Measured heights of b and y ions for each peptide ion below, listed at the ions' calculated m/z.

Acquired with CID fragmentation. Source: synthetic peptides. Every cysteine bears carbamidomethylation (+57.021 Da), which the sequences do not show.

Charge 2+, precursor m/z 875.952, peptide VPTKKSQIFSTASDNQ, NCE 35
m/z 261.119; i 8; ion y2,
m/z 298.176; i 3; ion b3,
m/z 376.146; i 3; ion y3,
m/z 426.271; i 18; ion b4,
m/z 441.774; i 4; ion b8++,
m/z 463.178; i 17; ion y4,
m/z 515.308; i 3; ion b9++,
m/z 534.215; i 19; ion y5,
m/z 554.366; i 22; ion b5,
m/z 558.824; i 6; ion b10++,
m/z 609.348; i 7; ion b11++,
m/z 635.263; i 15; ion y6,
m/z 641.398; i 12; ion b6,
m/z 644.867; i 11; ion b12++,
m/z 663.320; i 1; ion y12++,
m/z 688.383; i 24; ion b13++,
m/z 722.295; i 31; ion y7,
m/z 727.368; i 19; ion y13++,
m/z 745.896; i 69; ion b14++,
m/z 769.457; i 39; ion b7,
m/z 777.892; i 19; ion y14++,
m/z 802.918; i 92; ion b15++,
m/z 826.418; i 47; ion y15++,
m/z 869.364; i 4; ion y8,
m/z 882.541; i 24; ion b8,
m/z 982.448; i 24; ion y9,
m/z 1029.609; i 100; ion b9,
m/z 1110.506; i 7; ion y10,
m/z 1116.641; i 29; ion b10,
m/z 1197.538; i 10; ion y11,
m/z 1217.689; i 36; ion b11,
m/z 1288.726; i 46; ion b12,
m/z 1325.633; i 15; ion y12,
m/z 1375.758; i 21; ion b13,
m/z 1453.728; i 6; ion y13,
m/z 1490.785; i 33; ion b14,
m/z 1554.776; i 7; ion y14,
m/z 1604.828; i 4; ion b15

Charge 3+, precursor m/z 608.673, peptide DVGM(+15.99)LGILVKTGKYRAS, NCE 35
m/z 215.103; i 3; ion b2,
m/z 272.124; i 2; ion b3,
m/z 391.711; i 1; ion y7++,
m/z 419.159; i 3; ion b4,
m/z 455.759; i 2; ion y8++,
m/z 496.251; i 3; ion y4,
m/z 505.293; i 4; ion y9++,
m/z 532.244; i 3; ion b5,
m/z 561.835; i 8; ion y10++,
m/z 589.265; i 2; ion b6,
m/z 600.836; i 1; ion b12++,
m/z 618.377; i 2; ion y11++,
m/z 646.888; i 20; ion y12++,
m/z 681.368; i 2; ion y6,
m/z 703.430; i 16; ion y13++,
m/z 746.416; i 2; ion b14++,
m/z 776.948; i 8; ion y14++,
m/z 782.416; i 3; ion y7,
m/z 805.458; i 100; ion y15++,
m/z 859.985; i 4; ion b16++

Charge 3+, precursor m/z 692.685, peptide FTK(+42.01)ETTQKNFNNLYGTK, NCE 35
m/z 248.160; i 1; ion y2,
m/z 249.123; i 5; ion b2,
m/z 305.182; i 5; ion y3,
m/z 375.687; i 1; ion b6++,
m/z 419.229; i 5; ion b3,
m/z 468.245; i 8; ion y4,
m/z 478.745; i 2; ion y8++,
m/z 503.764; i 2; ion b8++,
m/z 535.767; i 3; ion y9++,
m/z 548.271; i 6; ion b4,
m/z 560.785; i 5; ion b9++,
m/z 581.329; i 3; ion y5,
m/z 599.814; i 14; ion y10++,
m/z 634.320; i 8; ion b10++,
m/z 649.319; i 3; ion b5,
m/z 663.844; i 8; ion y11++,
m/z 714.367; i 15; ion y12++,
m/z 748.362; i 2; ion b12++,
m/z 750.367; i 2; ion b6,
m/z 764.891; i 38; ion y13++,
m/z 804.904; i 5; ion b13++,
m/z 809.415; i 21; ion y7,
m/z 829.413; i 32; ion y14++,
m/z 878.425; i 8; ion b7,
m/z 886.436; i 2; ion b14++,
m/z 914.465; i 100; ion y15++,
m/z 956.484; i 17; ion y8,
m/z 965.471; i 18; ion b16++,
m/z 1006.520; i 2; ion b8,
m/z 1070.526; i 9; ion y9,
m/z 1120.563; i 1; ion b9

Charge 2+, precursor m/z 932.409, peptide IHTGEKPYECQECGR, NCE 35
m/z 352.198; i 4; ion b3,
m/z 392.171; i 5; ion y3,
m/z 521.214; i 3; ion y4,
m/z 538.262; i 11; ion b5,
m/z 599.734; i 2; ion y9++,
m/z 649.272; i 3; ion y5,
m/z 663.782; i 4; ion y10++,
m/z 666.357; i 14; ion b6,
m/z 756.814; i 3; ion y12++,
m/z 807.338; i 43; ion y13++,
m/z 809.303; i 15; ion y6,
m/z 875.867; i 17; ion y14++,
m/z 938.345; i 2; ion y7,
m/z 1055.516; i 5; ion b9,
m/z 1101.409; i 4; ion y8,
m/z 1198.462; i 100; ion y9,
m/z 1326.557; i 17; ion y10,
m/z 1455.599; i 2; ion y11,
m/z 1472.647; i 4; ion b12,
m/z 1512.621; i 13; ion y12,
m/z 1613.668; i 9; ion y13

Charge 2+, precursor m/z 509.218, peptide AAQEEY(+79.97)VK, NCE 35
m/z 143.081; i 1; ion b2,
m/z 147.113; i 14; ion y1,
m/z 246.181; i 30; ion y2,
m/z 271.140; i 6; ion b3,
m/z 309.630; i 12; ion y4++,
m/z 374.152; i 2; ion y5++,
m/z 400.183; i 64; ion b4,
m/z 438.181; i 100; ion y6++,
m/z 473.700; i 38; ion y7++,
m/z 489.211; i 32; ion y3,
m/z 529.225; i 13; ion b5,
m/z 618.253; i 25; ion y4,
m/z 747.296; i 22; ion y5,
m/z 772.255; i 32; ion b6,
m/z 871.323; i 37; ion b7,
m/z 875.355; i 2; ion y6,
m/z 946.392; i 1; ion y7

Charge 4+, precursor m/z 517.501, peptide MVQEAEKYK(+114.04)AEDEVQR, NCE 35
m/z 175.119; i 1; ion y1,
m/z 201.627; i 1; ion y3++,
m/z 231.116; i 8; ion b2,
m/z 303.178; i 8; ion y2,
m/z 359.175; i 2; ion b3,
m/z 402.246; i 11; ion y3,
m/z 460.569; i 2; ion y10+++,
m/z 474.562; i 3; ion b11+++,
m/z 488.217; i 2; ion b4,
m/z 503.583; i 6; ion y11+++,
m/z 527.262; i 2; ion y12+++,
m/z 531.289; i 6; ion y4,
m/z 544.770; i 2; ion y8++,
m/z 555.919; i 3; ion b13+++,
m/z 559.254; i 1; ion b5,
m/z 588.942; i 2; ion b14+++,
m/z 612.962; i 76; ion y14+++,
m/z 626.302; i 4; ion y9++,
m/z 646.315; i 100; ion y5,
m/z 688.297; i 2; ion b6,
m/z 690.349; i 3; ion y10++,
m/z 711.340; i 2; ion b11++,
m/z 754.871; i 3; ion y11++,
m/z 775.358; i 3; ion y6,
m/z 790.389; i 6; ion y12++,
m/z 833.375; i 3; ion b13++,
m/z 846.395; i 4; ion y7,
m/z 854.910; i 7; ion y13++